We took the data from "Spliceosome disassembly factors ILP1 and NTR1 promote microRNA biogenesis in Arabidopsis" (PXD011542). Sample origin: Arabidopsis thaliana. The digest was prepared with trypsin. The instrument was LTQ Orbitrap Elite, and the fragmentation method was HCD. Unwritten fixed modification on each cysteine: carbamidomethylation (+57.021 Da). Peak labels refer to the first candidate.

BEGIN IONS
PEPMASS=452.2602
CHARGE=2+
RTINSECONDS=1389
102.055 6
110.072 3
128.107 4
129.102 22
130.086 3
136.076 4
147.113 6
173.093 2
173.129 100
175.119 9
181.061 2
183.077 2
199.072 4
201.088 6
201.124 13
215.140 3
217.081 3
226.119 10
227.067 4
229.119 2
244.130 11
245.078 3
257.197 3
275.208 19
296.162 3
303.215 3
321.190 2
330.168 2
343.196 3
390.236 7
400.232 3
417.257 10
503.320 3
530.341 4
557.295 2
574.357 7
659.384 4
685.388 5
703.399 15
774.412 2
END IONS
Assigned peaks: 147.113 -> y1 | 275.208 -> y2 | 390.236 -> y3 | 503.320 -> y4 | 574.357 -> y5 | 703.399 -> y6 | 201.124 -> b2 | 330.168 -> b3 | 129.102 -> y1-H2O | 130.086 -> y1-NH3 | 257.197 -> y2-H2O | 685.388 -> y6-H2O | 343.196 -> y6-H2O 2+ | 400.232 -> y7-NH3 2+ | 173.129 -> a2 | 173.093 -> internal EA-CO | 183.077 -> internal EA-H2O | 201.088 -> internal EA | 229.119 -> internal LD | 244.130 -> internal DK | 102.055 -> imm(E)
Likeliest peptide: SIEALDKK
ID confidence: almost certain, 99%
Explained intensity: 75%; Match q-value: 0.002; Precursor neutral mass: 902.506 Da; Order taken from the database: S1-I2